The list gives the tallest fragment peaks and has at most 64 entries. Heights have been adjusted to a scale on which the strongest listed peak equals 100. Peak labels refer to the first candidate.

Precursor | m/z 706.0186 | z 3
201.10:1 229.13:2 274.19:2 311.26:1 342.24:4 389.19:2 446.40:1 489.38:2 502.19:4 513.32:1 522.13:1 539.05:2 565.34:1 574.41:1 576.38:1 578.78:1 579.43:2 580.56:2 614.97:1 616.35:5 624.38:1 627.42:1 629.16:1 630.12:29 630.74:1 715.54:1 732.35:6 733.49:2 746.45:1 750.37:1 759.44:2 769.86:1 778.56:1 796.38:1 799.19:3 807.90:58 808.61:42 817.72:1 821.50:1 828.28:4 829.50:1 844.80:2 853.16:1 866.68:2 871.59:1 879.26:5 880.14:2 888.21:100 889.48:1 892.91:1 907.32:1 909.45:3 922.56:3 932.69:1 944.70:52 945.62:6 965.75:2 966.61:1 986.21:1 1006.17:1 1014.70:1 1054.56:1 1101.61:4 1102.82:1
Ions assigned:
ion	m/z
y7	732.35
y14²⁺	759.44
y15²⁺ +P	807.90
y16²⁺ +C(cam)	888.21
y17²⁺ +I	944.70
y17³⁺	630.12
b2 +DI	229.13
b3 +I	342.24
b4 +C(cam)	502.19
y7+i	733.49
Leading candidate: DIIC(cam)PTEMSHSISASNLLK
Estimated confidence: 99%
PTMs: carbamidomethylation on C4; Elemental formula: C89H150N24O31S2; Error: -0.0 ppm; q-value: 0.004; Source protein: Threonine ammonia-lyase (B9G79_13350, A0A1Z3NAI7); Location: 17-35; Measured neutral mass: 2115.034 Da; Order taken from the database: D1-I2, T6-I12, S13-K19

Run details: Sample conditions: organism: Bdellovibrio bacteriovorus; material: cells; extract: sucrose gradient top fraction (soluble cytosolic proteins); method: LTQ Orbitrap Velos, CID, 120 min stepped gradient. The protease used was trypsin. How were the ions fragmented? By CID. Fragment masses are of low resolution, good to about 0.5 m/z.